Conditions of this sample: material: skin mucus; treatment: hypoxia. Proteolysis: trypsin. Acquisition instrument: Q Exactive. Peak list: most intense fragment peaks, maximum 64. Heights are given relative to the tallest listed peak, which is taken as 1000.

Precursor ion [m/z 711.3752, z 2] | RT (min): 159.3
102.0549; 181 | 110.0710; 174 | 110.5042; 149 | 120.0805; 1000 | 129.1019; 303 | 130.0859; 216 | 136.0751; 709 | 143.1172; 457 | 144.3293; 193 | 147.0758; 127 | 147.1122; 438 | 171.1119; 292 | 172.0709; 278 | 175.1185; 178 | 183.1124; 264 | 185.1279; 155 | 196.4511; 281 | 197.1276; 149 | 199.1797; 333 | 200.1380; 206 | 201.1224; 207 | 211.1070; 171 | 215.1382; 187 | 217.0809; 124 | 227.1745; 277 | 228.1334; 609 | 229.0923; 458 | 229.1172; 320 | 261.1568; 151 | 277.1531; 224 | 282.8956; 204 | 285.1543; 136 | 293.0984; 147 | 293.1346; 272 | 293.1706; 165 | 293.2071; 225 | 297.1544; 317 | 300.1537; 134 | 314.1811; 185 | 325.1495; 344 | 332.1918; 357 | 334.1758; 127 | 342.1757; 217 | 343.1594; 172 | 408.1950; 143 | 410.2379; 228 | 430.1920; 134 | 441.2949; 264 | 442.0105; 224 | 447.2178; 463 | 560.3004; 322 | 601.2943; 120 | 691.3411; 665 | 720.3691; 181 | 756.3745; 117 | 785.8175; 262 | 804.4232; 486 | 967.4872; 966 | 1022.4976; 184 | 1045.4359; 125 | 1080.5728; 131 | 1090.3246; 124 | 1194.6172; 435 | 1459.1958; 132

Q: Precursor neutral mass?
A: M = (m/z − 1.00728) × 2 = 1420.736 Da.

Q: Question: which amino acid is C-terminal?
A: It is lysine (K).

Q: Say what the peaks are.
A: 129.1019: y(1)-H2O+; 130.0859: y(1)-NH3+; 136.0751: immonium Y; 143.1172: internal GI-CO; 147.1122: y(1)+; 171.1119: internal GI; 172.0709: internal NG; 200.1380: a(2)+; 201.1224: y(2)-NH3+; 211.1070: b(2)-NH3+; 228.1334: b(2)+; 229.0923: internal NGG; 229.1172: internal ID; 277.1531: internal IY; 285.1543: b(3)+; 314.1811: y(3)-H2O+; 325.1495: b(4)-NH3+; 332.1918: y(3)+; 334.1758: internal GIY; 342.1757: b(4)+; 343.1594: internal IDN; 408.1950: internal YLM; 430.1920: y(4)-NH3+; 447.2178: y(4)+; 560.3004: y(5)+; 601.2943: b(6)-NH3+; 691.3411: y(6)+; 804.4232: y(7)+; 967.4872: y(8)+; 1080.5728: y(9)+; 1194.6172: y(11)+

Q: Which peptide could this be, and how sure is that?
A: INGGIYLMIDNAK
Confidence in the match: high, 99%

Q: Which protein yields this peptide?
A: Keratin, type I cytoskeletal 13-like (LOC115575999, A0A671WEC4), residues 166 to 178.

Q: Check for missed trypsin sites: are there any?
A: The peptide contains none.

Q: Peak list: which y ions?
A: y1, y3, y4, y5, y6, y7, y8, y9 and y11.

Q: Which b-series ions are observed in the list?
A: b2, b3 and b4.